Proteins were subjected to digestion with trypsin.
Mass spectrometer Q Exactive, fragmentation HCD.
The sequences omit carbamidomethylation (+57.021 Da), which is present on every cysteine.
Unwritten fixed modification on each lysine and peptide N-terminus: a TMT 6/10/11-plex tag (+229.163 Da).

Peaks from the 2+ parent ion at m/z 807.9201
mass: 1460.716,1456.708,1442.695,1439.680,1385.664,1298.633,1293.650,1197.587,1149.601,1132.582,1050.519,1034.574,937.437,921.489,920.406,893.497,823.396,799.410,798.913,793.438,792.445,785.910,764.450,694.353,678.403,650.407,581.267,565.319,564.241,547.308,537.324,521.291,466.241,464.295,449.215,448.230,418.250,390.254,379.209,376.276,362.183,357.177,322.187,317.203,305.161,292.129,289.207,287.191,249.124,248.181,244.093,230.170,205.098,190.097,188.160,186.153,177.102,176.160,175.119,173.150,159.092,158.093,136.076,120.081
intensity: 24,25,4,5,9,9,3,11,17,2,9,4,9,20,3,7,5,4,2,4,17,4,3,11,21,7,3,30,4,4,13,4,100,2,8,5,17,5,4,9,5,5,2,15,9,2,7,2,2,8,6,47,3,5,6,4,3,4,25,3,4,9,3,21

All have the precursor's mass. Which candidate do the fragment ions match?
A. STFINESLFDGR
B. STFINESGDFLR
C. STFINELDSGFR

Selected: C, STFINELDSGFR.

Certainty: 99%
Fragment annotation: y1 (175.119); y2 (322.187); y3 (379.209); y4 (466.241); y5 (581.267); y6 (694.353); y7 (823.396); y8 (937.437); y9 (1050.519); y10 (1197.587); y11 (1298.633); b1 (317.203); b2 (418.250); b3 (565.319); b4 (678.403); b5 (792.445); b6 (921.489); b7 (1034.574); b8 (1149.601); b10 (1293.650); y1-NH3 (158.093); y2-NH3 (305.161); y3-NH3 (362.183); y4-H2O (448.230); y4-NH3 (449.215); y5-NH3 (564.241); y8-NH3 (920.406); b3-H2O (547.308); b8-NH3 (1132.582); a1 (289.207); a2 (390.254); a3 (537.324); a4 (650.407); a5 (764.450); a6 (893.497); parent-H2O(2+) (798.913); parent-NH3(2+) (799.410); internal GF-CO (177.102); internal GF (205.098); internal NE (244.093); internal TF (249.124); internal SGF (292.129); internal INE (357.177); imm(F) (120.081); whole tag (230.170)